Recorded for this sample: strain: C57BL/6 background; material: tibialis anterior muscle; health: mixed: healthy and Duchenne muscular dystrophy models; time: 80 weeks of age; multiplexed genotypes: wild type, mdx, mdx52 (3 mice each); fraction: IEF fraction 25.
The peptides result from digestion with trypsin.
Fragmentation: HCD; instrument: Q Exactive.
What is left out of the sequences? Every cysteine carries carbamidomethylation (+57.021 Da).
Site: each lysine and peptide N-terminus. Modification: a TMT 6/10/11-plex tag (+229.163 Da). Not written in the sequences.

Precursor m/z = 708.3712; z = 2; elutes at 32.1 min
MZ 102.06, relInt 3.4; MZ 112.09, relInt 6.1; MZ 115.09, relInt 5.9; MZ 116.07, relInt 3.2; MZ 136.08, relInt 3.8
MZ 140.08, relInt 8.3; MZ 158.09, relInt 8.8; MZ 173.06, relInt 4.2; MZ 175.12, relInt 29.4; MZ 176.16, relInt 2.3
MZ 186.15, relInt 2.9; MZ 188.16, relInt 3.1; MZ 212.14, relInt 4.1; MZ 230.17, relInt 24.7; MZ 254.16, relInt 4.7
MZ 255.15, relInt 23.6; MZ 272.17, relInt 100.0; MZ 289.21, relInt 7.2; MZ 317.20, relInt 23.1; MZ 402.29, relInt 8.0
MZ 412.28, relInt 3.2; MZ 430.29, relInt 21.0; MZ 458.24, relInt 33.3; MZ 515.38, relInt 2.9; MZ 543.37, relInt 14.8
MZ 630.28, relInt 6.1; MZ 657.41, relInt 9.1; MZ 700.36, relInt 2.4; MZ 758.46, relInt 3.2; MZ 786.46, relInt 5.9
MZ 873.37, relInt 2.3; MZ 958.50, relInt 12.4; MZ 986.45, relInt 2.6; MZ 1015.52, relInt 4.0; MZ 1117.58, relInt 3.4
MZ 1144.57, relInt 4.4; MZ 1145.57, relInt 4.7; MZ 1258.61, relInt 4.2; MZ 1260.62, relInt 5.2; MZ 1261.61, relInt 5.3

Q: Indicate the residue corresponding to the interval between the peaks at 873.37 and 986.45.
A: The distance between the peaks is 113.08, which fits the residue mass of leucine or isoleucine (L/I), 113.08.

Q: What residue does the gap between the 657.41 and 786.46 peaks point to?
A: A gap of 129.05 fits glutamate (E), residue mass 129.04.

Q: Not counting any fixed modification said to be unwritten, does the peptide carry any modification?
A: None to report.

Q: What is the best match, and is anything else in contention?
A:
1. SLLNEGDGEPR | 99%

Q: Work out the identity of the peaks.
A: 102.06 imm. E; 112.09 imm. R-NH3; 158.09 y1-NH3; 173.06 int(GD); 175.12 y1; 230.17 intact tag; 254.16 y2-H2O; 255.15 y2-NH3; 272.17 y2; 289.21 a1; 317.20 b1; 402.29 a2; 412.28 b2-H2O; 430.29 b2; 458.24 y4; 515.38 a3; 543.37 b3; 630.28 y6; 657.41 b4; 758.46 a5; 786.46 b5; 873.37 y8; 958.50 b7; 986.45 y9; 1015.52 b8; 1144.57 b9; 1145.57 b9 iso1

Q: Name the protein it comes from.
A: Damage-control phosphatase ARMT1 (Armt1, A6H630), residues 97 to 107.

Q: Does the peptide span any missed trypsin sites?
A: There are none.